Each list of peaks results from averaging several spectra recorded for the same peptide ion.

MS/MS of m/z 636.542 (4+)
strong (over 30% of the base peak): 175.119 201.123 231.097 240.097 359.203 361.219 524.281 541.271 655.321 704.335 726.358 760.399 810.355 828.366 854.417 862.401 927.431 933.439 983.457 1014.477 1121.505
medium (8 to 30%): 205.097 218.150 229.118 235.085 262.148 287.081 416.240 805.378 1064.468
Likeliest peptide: FGAKLENVSVGC(+57.02)C(+57.02)GMAGTYGHEAK (probable)
Mods: carbamidomethylation on C12 and carbamidomethylation on C13; Matched intensity: 38%; Protein match: D-2-hydroxyglutarate dehydrogenase (ydiJ, P77748); Order not shown by the fragments: F1-G2, A3-N7, V8-C13, G14-M15, G20-E22, A23-K24
Explained peaks: y(2)-NH3 at 201.12; b(2) at 205.10; y(2) at 218.15; y(5) at 541.27; y(6) at 704.34; b(7) at 760.40; y(7) at 805.38; y(8) at 862.40; y(9) at 933.44; y(11) at 1121.51

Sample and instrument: The sample originates from Escherichia coli. Fragmentation used: HCD.